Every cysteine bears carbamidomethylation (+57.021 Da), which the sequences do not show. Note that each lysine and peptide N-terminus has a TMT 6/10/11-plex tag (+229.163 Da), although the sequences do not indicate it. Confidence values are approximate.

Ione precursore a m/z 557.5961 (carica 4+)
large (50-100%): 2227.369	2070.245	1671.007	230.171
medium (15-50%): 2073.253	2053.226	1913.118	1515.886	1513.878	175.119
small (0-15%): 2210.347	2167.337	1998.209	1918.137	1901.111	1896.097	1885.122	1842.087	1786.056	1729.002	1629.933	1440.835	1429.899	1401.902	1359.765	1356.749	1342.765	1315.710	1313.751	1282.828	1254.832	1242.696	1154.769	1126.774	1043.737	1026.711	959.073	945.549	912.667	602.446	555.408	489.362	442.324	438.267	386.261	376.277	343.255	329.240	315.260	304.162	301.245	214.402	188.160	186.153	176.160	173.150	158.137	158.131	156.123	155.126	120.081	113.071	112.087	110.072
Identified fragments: y1+ at 175.119, y2+ at 304.162, y5+ at 945.549, y8+ at 1315.710, y10+ at 1786.056, y11+ at 1885.122, b1+ at 343.255, b2+ at 442.324, b3+ at 555.408, b4+ at 912.667, b5+ at 1026.711, b6+ at 1154.769, b7+ at 1282.828, b8+ at 1429.899, a1+ at 315.260, a6+ at 1126.774, a7+ at 1254.832, a8+ at 1401.902, precursor+ at 2227.369, immonium H at 110.072, immonium R-NH3 at 112.087, immonium F at 120.081, tag ion at 230.171
Leading candidate: LVIKNQQFHKER [0.99]
Formula: C93[13C]12H174N25[15N]3O24; Calculated monoisotopic mass: 2226.3569 Da; Mass error: -0.7 ppm; Explained intensity: 41%; Backbone bonds with an ion: 10 of 11; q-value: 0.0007; Protein match: Non-POU domain-containing octamer-binding protein (NONO, Q15233); Taxon: Homo sapiens

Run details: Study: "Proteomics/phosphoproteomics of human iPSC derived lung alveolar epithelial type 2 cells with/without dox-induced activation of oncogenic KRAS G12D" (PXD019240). Origin (species): Homo sapiens. Peptides were generated by digestion with trypsin. Measurements were performed with Q Exactive HF-X as the instrument. Fragment m/z values are singly charged equivalents where a charge could be assigned, and as recorded otherwise.